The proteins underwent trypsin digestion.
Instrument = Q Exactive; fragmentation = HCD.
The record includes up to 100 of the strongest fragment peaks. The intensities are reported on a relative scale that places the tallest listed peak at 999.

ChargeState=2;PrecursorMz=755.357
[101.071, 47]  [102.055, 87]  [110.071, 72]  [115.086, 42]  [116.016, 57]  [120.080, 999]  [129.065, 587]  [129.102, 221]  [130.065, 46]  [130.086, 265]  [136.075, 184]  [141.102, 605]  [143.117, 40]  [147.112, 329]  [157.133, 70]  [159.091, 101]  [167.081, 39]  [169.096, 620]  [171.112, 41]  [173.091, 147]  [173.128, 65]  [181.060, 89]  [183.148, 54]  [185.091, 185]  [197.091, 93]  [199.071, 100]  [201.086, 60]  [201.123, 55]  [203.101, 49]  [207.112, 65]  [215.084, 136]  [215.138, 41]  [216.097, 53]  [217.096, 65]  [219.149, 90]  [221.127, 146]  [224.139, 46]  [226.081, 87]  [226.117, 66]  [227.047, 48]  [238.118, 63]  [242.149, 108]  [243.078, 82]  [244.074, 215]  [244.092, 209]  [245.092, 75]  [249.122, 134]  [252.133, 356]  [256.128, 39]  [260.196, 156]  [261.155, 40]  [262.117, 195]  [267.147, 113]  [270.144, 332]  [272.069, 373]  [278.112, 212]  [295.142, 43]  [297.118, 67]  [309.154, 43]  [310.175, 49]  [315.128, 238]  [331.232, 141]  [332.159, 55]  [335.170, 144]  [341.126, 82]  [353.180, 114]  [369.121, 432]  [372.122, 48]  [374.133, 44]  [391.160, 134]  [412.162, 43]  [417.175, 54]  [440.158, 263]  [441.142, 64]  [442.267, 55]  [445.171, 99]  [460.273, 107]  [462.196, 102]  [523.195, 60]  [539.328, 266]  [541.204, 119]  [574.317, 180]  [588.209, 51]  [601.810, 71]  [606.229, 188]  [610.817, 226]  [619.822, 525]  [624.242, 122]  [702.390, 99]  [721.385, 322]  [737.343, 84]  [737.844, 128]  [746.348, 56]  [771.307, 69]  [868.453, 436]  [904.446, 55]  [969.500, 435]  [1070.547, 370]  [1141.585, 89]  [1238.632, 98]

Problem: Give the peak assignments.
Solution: 147.112 y1, 260.196 y2, 331.232 y3, 460.273 y4, 574.317 y5, 721.385 y6, 868.453 y7, 969.500 y8, 1070.547 y9, 1141.585 y10, 1238.632 y11, 619.822 y11^2, 272.069 b2, 369.121 b3, 440.158 b4, 541.204 b5, 129.102 y1-H2O, 130.086 y1-NH3, 442.267 y4-H2O, 610.817 y11-H2O^2, 523.195 b5-H2O, 624.242 b6-H2O, 771.307 b7-H2O, 244.074 a2, 341.126 a3, 412.162 a4, 746.348 p-H2O^2, 141.102 internal PA-CO, 169.096 internal PA, 173.091 internal AT, 185.091 internal TT-H2O, 201.086 internal EA, 203.101 internal TT, 216.097 internal NE-CO, 221.127 internal TF-CO, 226.081 internal NE-H2O, 244.092 internal NE, 249.122 internal TF, 252.133 internal PAT-H2O, 262.117 internal FN, 267.147 internal FF-CO, 270.144 internal PAT, 295.142 internal FF, 297.118 internal NEA-H2O, 315.128 internal NEA, 391.160 internal FNE, 462.196 internal FNEA, 101.071 immonium Q, 102.055 immonium E, 120.080 immonium F

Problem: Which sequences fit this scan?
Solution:
* (-17.03)-QC(+57.02)PATTFFNEAIK | 99%